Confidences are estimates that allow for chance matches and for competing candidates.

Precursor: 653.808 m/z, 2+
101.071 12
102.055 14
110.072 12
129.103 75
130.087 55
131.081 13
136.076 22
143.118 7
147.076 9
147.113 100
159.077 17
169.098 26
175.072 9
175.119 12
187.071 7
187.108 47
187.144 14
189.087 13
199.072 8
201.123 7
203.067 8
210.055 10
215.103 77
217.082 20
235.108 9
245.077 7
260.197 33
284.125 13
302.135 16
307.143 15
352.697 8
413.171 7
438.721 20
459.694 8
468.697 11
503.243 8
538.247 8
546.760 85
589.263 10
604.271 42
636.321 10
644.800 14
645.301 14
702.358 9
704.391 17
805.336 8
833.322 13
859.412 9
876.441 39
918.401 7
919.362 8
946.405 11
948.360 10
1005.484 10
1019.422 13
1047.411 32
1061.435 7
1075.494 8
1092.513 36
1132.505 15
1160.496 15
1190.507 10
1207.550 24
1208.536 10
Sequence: VDSEGDRC[+57.0215]QLK (confidence 99%)
Matched intensity: 78% | Bonds covered: 8 of 10 | From protein: Proteasome subunit pbs-5 (pbs-5, Q9XUV0) | Location: 185-195 | Stretches of unproven order: G5-D6, R7-C8
Ions assigned: Q immonium 101.071, E immonium 102.055, y1-H2O 129.103, y1-NH3 130.087, y1 147.113, EG-CO internal 159.077, DS-CO internal 175.072, EG internal 187.071, a2 187.108, SE-CO internal 189.087, SE-H2O internal 199.072, DS internal 203.067, b2 215.103, SE internal 217.082, y2 260.197, b3-H2O 284.125, b3 302.135, y5(2+) 352.697, b4-H2O 413.171, y7(2+) 438.721, y8(2+) 503.243, y9-NH3(2+) 538.247, y9(2+) 546.760, y10(2+) 604.271, precursor-H2O(2+) 644.800, precursor-NH3(2+) 645.301, y5 704.391, y7-NH3 859.412, y7 876.441, b8 919.362, y8 1005.484, a9 1019.422, b9 1047.411, y9-NH3 1075.494, y9 1092.513, a10 1132.505, b10 1160.496, y10-NH3 1190.507, y10 1207.550

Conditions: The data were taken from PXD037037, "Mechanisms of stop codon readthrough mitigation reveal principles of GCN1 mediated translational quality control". The study covers Caenorhabditis elegans and Homo sapiens. Cleaved with trypsin. Acquired on Q Exactive HF with HCD.